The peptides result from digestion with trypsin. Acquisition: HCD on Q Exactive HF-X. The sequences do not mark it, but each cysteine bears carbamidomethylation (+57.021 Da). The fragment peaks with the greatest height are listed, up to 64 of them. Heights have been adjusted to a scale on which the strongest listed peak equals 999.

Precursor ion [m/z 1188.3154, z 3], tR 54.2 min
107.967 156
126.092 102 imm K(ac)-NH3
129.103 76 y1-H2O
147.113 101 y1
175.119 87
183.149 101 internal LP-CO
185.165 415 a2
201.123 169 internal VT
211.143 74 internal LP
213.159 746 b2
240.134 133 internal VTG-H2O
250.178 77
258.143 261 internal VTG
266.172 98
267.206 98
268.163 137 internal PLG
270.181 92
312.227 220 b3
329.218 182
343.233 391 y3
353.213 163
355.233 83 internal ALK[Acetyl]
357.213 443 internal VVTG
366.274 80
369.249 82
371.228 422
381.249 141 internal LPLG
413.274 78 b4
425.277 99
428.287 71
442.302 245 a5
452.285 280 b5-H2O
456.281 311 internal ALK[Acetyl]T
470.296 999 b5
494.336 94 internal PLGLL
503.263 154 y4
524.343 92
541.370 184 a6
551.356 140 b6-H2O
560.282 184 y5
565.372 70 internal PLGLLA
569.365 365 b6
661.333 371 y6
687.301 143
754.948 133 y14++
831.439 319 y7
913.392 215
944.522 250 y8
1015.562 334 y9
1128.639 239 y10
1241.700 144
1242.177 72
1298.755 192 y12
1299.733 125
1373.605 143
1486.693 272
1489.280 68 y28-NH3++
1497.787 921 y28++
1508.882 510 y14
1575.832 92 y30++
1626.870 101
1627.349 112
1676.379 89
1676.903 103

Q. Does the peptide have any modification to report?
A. Yes, modified as follows: acetylation on K28.

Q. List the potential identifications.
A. {"IVVTGVPGATADREDQGFQLPLGLLALK[Acetyl]TGCPVK": 0.99}

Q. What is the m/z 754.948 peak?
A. m/z 754.948 represents y14++, namely the last 14 residues (PLGLLALKTGCPVK), charge 2+.